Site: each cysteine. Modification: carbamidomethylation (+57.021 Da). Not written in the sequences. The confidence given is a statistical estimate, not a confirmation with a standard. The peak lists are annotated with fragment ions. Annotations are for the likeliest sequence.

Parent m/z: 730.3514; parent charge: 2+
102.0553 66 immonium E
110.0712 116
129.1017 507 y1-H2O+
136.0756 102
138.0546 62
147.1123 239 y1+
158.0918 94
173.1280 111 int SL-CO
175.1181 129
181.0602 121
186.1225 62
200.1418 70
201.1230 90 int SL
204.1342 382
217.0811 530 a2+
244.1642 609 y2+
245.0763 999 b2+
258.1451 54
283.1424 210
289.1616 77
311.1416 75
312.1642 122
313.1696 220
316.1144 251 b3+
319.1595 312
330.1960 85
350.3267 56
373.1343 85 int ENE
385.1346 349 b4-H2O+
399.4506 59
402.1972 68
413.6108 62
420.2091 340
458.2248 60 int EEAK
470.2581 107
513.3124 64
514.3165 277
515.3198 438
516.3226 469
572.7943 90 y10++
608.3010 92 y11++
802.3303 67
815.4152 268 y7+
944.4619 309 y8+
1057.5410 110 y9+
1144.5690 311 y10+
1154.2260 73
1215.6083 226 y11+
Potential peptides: {"DEASLENEEAKPK": 0.99}
Modified residues: none | Molecular formula: C60H98N16O26 | Theoretical neutral mass: 1458.6838 Da | Matched intensity: 55% | Backbone bonds with an ion: 7 of 12 | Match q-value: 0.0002 | Observed mass: 1458.688 Da | Order not fixed by the main ion series: D1-E2, N7-K11

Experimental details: The sample analysed here came from Mytilus edulis. Experimental condition: material: digestive gland mitochondria; extract: phosphoprotein enrichment; treatment: hypoxia-reoxygenation (10 min anoxia, 15 min reoxygenation). Peptides were produced with trypsin as the protease. Acquisition was done on Q Exactive.